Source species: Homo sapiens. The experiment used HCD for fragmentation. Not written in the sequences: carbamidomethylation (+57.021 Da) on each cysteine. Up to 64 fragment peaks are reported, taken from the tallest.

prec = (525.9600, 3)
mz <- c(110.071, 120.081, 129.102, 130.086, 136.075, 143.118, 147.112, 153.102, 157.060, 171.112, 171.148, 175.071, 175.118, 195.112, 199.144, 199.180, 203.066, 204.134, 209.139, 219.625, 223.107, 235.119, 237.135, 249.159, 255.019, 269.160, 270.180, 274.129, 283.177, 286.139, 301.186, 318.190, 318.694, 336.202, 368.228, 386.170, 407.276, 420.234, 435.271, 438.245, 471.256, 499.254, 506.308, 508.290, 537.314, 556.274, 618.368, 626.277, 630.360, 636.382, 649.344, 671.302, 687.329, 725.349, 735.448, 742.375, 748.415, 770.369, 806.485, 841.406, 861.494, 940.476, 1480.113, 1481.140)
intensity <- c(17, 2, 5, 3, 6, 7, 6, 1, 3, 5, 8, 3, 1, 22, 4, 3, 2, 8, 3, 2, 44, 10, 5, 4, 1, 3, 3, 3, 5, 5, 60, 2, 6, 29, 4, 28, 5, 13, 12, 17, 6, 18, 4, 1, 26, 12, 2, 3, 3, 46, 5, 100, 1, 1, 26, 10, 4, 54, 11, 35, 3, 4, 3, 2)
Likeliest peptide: (carb)-VVAEGHVAVDGPKVR
Estimated probability: 40%
Close rivals: ASLAKHQRVHTAEK [5%]
Observed mass: 1574.858 Da
Fragment ions under the best match: 110.07 [imm(H)]; 175.12 [y(1)]; 336.20 [y(6)++]; 471.26 [a(5)]; 499.25 [b(5)]